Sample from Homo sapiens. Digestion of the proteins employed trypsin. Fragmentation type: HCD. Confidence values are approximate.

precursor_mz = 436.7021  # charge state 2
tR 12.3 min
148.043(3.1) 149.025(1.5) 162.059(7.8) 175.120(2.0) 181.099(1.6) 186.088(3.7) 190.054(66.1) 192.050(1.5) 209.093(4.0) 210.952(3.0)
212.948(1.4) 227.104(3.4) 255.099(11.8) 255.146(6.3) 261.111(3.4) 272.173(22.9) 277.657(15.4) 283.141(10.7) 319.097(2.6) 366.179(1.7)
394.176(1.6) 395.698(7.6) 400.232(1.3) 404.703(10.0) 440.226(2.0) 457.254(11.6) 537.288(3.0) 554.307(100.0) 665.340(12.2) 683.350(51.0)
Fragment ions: 175.120 y1+; 272.173 y2+; 400.232 y3+; 457.254 y4+; 554.307 y5+; 277.657 y5++; 683.350 y6+; 190.054 b1+; 319.097 b2+; 255.146 y2-NH3+; 440.226 y4-NH3+; 665.340 y6-H2O+; 255.099 b2-CH4SO+; 162.059 a1+; 404.703 precursor-CH4SO++; 186.088 int(GQ); 209.093 int(EP-H2O); 227.104 int(EP); 283.141 int(PGQ)
Proposed sequence: [+42.0106]-M[+15.9949]EPGQPR
Estimated confidence: 99%
Not ruled out: none in contention
Mods: acetylation on the N-terminus and oxidation on M1 | Elemental formula: C35H57N11O13S | Calculated monoisotopic mass: 871.3858 Da | Cleavages seen: 6 of 6 | Measured neutral mass: 871.390 Da